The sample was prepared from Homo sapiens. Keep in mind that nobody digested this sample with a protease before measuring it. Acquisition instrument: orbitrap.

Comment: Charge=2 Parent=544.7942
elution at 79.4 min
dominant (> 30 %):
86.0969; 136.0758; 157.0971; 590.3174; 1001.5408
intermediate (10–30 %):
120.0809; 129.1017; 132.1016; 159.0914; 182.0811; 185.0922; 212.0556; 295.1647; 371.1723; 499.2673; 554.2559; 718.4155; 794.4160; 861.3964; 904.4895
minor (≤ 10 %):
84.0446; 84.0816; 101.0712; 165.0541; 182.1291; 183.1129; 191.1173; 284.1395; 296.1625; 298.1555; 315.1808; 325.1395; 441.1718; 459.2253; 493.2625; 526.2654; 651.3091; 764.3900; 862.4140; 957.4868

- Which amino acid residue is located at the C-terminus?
  Leucine or isoleucine [L/I].

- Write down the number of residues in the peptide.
  The peptide is 9 residues long.

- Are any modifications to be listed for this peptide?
  Modifications to report: none.

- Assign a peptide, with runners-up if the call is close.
  SPWKPPTYL (confidence 99%)

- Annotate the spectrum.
  immonium K-NH3 84.0816, immonium L/I 86.0969, y1 132.1016, immonium Y 136.0758, a2 157.0971, immonium W 159.0914, b2 185.0922, PW internal 284.1395, y2 295.1647, PPT internal 296.1625, WK internal 315.1808, b3 371.1723, PPTY internal 459.2253, y4 493.2625, b4 499.2673, y5 590.3174, y6 718.4155, b7 794.4160, y7 904.4895, b8 957.4868, y8 1001.5408

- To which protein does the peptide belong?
  Kelch repeat and BTB domain-containing protein 2 (KBTBD2, Q8IY47), residues 594 to 602.

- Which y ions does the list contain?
  y1, y2, y4, y5, y6, y7 and y8.

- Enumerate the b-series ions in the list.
  b2, b3, b4, b7 and b8.

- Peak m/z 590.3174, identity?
  Peak m/z 590.3174 -> y5: the last 5 residues (PPTYL), charge 1+.